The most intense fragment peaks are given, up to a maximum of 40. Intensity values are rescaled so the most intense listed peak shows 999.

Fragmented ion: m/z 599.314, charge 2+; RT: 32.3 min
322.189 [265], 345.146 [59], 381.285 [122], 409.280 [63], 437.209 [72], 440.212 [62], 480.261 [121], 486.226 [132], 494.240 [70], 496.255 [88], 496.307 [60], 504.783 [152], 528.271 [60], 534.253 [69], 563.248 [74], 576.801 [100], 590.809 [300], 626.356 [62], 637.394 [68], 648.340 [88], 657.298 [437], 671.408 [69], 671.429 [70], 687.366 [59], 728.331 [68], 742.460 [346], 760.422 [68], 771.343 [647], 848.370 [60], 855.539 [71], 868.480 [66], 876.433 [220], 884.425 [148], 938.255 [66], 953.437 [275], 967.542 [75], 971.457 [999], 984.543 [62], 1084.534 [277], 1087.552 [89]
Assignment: ILSLNYGDFR
Confidence in the match: 99%
Formula: C55H84N14O16
Theoretical neutral mass: 1196.6190 Da
Bond coverage: 8 of 9
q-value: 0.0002
Neutral mass: 1196.613 Da
Marked peaks:
mz,ion
322.189,y2+
409.280,b4-H2O+
437.209,y3+
486.226,y8++
494.240,y4+
534.253,y9-NH3++
590.809,precursor-NH3++
657.298,y5+
687.366,b6-NH3+
771.343,y6+
876.433,b8+
884.425,y7+
953.437,y8-H2O+
971.457,y8+
1084.534,y9+

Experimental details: Organism: Nicotiana benthamiana. Sample conditions: material: leaf; treatment: TurboID-EYFP-p14 (bait); extract: streptavidin enrichment of biotinylated proteins; dose: 200 µM biotin; time: 40 h post-infiltration plus 6 h biotin; method: timsTOF Pro 2, DDA. Digestion was done with trypsin.